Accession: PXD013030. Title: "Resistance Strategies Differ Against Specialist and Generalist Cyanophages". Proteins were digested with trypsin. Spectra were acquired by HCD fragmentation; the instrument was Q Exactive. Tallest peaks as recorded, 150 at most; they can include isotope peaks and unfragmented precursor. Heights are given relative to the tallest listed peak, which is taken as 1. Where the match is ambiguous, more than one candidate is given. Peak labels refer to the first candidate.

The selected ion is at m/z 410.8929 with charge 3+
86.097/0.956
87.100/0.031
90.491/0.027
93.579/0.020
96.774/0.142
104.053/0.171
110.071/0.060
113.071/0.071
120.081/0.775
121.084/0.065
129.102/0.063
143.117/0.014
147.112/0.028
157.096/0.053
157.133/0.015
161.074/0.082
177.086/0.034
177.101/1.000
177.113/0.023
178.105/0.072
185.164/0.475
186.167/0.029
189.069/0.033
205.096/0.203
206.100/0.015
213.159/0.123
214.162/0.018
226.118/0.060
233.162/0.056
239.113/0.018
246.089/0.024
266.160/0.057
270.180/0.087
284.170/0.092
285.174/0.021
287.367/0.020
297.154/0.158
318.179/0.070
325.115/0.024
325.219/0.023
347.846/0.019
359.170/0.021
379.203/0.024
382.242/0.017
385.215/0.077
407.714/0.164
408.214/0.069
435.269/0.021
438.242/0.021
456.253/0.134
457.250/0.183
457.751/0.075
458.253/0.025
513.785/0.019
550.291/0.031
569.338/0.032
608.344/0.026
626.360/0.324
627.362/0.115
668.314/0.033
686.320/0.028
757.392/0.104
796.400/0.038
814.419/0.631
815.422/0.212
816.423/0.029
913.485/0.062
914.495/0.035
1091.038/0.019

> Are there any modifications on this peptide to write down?
No, nothing to report.

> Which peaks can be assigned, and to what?
ion	m/z
y_1 +K	147.112
y_2 +H	284.170
y_3 +T	385.215
y_4 +A	456.253
y_5 +L	569.338
y_6 +G	626.360
y_7 +M	757.392
y_7(2+)	379.203
y_8 +G	814.419
y_8(2+)	407.714
y_9 +V	913.485
y_9(2+)	457.250
y_10(2+) +I	513.785
b_2 +GF	205.096
b_3 +I	318.179
y_1-H2O	129.102
y_2-H2O	266.160
y_4-H2O	438.242
y_6-H2O	608.344
y_8-H2O	796.400
a_2	177.101
int. VG	157.096
int. GM-CO	161.074
int. IV-CO	185.164
int. GM	189.069
int. IV	213.159
int. TH	239.113
int. GMG	246.089
int. IVG	270.180
int. GMGL	359.170
imm(L/I)	86.097
imm(M)	104.053
imm(H)	110.071
imm(F)	120.081
imm(L/I) iso1	87.100
imm(F) iso1	121.084
a_2 iso1	178.105
int. IV-CO iso1	186.167
b_2 iso1	206.100
int. IV iso1	214.162
y_2 iso1	285.174
y_8(2+) iso1	408.214
y_9(2+) iso1	457.751
y_9(2+) iso2	458.253
y_6 iso1	627.362
y_8 iso1	815.422
y_8 iso2	816.423
y_9 iso1	914.495

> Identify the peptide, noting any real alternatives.
- GFIVGMGLATHK (confident, 99%)